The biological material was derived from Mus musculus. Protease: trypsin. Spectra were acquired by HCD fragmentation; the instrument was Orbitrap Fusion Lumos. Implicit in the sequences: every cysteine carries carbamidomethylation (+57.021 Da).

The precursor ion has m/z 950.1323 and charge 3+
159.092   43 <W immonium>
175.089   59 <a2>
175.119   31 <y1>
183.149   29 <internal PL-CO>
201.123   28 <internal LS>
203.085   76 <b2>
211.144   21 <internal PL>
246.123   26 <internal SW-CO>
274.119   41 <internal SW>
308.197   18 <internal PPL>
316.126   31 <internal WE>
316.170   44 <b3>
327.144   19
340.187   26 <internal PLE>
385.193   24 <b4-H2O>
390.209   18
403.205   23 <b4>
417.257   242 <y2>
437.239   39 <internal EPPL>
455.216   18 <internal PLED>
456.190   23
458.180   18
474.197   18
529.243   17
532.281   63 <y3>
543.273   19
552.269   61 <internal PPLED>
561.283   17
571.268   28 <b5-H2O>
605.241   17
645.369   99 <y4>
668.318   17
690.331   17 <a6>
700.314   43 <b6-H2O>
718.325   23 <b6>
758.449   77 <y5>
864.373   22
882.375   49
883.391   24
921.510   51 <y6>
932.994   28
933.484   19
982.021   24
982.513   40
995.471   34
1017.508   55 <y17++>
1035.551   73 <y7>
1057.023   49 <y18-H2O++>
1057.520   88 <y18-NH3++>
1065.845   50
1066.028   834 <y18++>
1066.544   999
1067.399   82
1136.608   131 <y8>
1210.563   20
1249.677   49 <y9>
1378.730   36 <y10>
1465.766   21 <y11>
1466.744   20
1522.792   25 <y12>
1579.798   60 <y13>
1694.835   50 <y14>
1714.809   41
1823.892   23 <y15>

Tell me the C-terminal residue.
Arginine (R)

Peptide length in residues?
Number of residues: 24.

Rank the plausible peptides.
* AMLSWEPPLEDGGSEITNYIIDK[GG]R (confidence 0.99)

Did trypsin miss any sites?
It has none.